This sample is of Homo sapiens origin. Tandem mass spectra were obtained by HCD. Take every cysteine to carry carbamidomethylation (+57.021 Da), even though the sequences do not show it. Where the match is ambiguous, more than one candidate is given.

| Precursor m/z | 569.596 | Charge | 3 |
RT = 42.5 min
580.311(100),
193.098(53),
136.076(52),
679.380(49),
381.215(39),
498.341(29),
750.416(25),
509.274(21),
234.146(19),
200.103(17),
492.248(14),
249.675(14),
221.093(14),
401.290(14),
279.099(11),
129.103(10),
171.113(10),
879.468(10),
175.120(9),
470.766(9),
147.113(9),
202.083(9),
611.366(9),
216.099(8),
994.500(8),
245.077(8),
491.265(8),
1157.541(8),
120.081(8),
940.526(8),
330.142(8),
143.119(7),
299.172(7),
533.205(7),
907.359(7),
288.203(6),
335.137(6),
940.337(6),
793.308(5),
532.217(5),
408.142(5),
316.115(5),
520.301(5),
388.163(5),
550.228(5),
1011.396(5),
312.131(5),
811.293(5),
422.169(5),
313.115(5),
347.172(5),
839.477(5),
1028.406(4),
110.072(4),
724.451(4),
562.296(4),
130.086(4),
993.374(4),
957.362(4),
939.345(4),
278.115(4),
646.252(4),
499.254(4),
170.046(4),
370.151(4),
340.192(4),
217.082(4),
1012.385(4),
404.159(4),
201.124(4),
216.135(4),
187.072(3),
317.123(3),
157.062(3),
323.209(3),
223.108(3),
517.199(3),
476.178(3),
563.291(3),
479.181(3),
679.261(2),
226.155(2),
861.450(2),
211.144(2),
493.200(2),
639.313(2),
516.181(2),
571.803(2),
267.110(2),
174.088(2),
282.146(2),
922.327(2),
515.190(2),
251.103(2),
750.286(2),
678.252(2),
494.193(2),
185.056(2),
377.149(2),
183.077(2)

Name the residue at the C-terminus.
Lysine, symbol K.

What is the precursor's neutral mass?
Computed: 1705.766 Da. Method: (m/z − 1.00728) × 3.

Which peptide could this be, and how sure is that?
GYNSQYDEAVAQFSK (99%)

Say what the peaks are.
{"120.081": "imm F", "129.103": "y1-H2O", "130.086": "y1-NH3", "136.076": "imm Y", "143.119": "internal AV-CO", "147.113": "y1", "171.113": "internal AV", "174.088": "internal NS-CO", "193.098": "a2", "200.103": "internal AQ", "202.083": "internal NS", "216.099": "internal SQ", "216.135": "y2-H2O", "217.082": "internal DE-CO", "221.093": "b2", "234.146": "y2", "245.077": "internal DE", "251.103": "internal YD-CO", "278.115": "internal YN", "279.099": "internal YD", "282.146": "y5-NH3^2+", "299.172": "internal VAQ", "312.131": "internal NSQ-H2O", "316.115": "internal DEA", "317.123": "b3-H2O", "330.142": "internal NSQ", "335.137": "b3", "340.192": "y6^2+", "347.172": "internal AQF", "381.215": "y3", "404.159": "b4-H2O", "408.142": "internal YDE", "422.169": "b4", "479.181": "internal YDEA", "491.265": "y4-H2O", "492.248": "y4-NH3", "494.193": "internal SQYD", "509.274": "y4", "532.217": "b5-H2O", "533.205": "b5-NH3", "550.228": "b5", "562.296": "y5-H2O", "580.311": "y5", "679.380": "y6", "750.416": "y7", "811.293": "b7-NH3", "861.450": "y8-H2O", "879.468": "y8", "939.345": "b8-H2O", "940.337": "b8-NH3", "957.362": "b8", "1028.406": "b9", "1157.541": "y10"}